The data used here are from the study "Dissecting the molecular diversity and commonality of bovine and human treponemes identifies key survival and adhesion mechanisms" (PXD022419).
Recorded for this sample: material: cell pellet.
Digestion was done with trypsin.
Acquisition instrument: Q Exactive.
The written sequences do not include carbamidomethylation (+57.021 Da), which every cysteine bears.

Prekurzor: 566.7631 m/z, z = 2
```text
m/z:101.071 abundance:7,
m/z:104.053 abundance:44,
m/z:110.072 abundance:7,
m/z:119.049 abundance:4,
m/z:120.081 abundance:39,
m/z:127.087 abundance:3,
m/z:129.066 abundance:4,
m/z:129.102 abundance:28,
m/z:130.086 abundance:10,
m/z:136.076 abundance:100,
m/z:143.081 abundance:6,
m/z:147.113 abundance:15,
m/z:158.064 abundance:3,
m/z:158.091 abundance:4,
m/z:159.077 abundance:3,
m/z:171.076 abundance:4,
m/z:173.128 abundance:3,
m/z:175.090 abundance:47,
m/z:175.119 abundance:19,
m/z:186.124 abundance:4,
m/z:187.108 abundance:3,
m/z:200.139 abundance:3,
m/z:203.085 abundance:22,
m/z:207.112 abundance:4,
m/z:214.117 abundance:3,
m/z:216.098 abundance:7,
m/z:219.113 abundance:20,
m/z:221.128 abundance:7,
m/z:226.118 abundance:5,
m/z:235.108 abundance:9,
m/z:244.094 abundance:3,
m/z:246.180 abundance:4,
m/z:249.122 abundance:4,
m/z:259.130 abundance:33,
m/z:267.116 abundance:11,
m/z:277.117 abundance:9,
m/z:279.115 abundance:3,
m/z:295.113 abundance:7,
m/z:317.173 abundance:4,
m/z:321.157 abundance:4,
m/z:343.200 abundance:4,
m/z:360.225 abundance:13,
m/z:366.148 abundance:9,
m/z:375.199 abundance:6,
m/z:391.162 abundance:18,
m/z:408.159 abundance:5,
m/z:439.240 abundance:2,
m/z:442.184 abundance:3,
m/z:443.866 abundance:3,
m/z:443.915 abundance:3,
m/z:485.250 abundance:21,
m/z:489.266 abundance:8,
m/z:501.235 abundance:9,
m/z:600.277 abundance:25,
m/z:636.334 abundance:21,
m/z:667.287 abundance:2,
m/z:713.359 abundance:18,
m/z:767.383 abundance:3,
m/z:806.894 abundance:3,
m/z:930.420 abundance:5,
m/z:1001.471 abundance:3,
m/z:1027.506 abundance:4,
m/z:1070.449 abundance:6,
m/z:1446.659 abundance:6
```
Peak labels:
  136.08 Y immonium
  175.09 a2
  104.05 M immonium
  120.08 F immonium
  129.10 y1-H2O
  203.09 b2
  636.33 y5
  391.16 int. FEN
  147.11 y1
  360.23 y3
  267.12 int. YM-CO
  130.09 y1-NH3
  235.11 int. AY
  366.15 b3
  277.12 int. FE
  501.24 y8++
  489.27 y4
  216.10 int. EN-CO
  295.11 int. YM
  408.16 int. MFE
  343.20 y3-NH3
  186.12 int. NV-CO
  246.18 y2
  249.12 int. FE-CO
  207.11 int. AY-CO
  1001.47 y8
  214.12 int. NV
  279.12 int. MF
  244.09 int. EN
  767.38 y6
Peptide call: MAYMFENVK
How sure: 0.99
Modifications: none
Elemental formula: C51H77N11O14S2
Theoretical neutral mass: 1131.5093 Da
Mass error: +2.1 ppm
Cleavages seen: 8 of 8
Observed mass: 1131.512 Da
Order not fixed by the main ion series: none